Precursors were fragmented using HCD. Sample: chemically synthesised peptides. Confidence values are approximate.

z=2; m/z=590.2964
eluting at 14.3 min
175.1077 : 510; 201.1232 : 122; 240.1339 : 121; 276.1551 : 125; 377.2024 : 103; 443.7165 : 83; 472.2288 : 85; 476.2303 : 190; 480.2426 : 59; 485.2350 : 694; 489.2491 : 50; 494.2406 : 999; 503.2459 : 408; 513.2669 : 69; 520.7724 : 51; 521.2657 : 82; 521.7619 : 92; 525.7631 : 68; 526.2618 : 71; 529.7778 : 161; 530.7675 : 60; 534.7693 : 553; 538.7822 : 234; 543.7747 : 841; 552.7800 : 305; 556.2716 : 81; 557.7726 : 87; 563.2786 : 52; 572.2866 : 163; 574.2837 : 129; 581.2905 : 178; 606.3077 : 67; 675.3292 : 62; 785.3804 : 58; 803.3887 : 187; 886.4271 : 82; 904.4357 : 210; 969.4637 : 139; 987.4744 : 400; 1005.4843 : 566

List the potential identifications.
EKTSGATQTTVG (99%)

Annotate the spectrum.
175.11 = y2 +VG; 276.16 = y3 +T; 377.20 = y4 +T; 606.31 = y6 +TQ; 503.25 = b5; 574.28 = b6 +A; 675.33 = b7 +T; 803.39 = b8 +Q; 904.44 = b9 +T; 1005.48 = b10 +T; 552.78 = b11 2+ +V; 240.13 = b2-H2O; 485.24 = b5-H2O; 556.27 = b6-H2O; 785.38 = b8-H2O; 886.43 = b9-H2O; 443.72 = b9-H2O 2+; 987.47 = b10-H2O; 494.24 = b10-H2O 2+; 543.77 = b11-H2O 2+; 581.29 = p-H2O 2+; 201.12 = int TV

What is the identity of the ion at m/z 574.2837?
Peak at m/z 574.2837, assigned b6: the first 6 residues (EKTSGA), charge 1+.

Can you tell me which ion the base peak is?
The ion b10-H2O 2+ gives the peak at m/z 494.2406; it corresponds to the first 10 residues (EKTSGATQTT), charge 2+ after loss of water.

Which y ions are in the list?
y2, y3, y4 and y6.

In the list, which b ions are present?
b5, b6, b7, b8, b9, b10 and b11.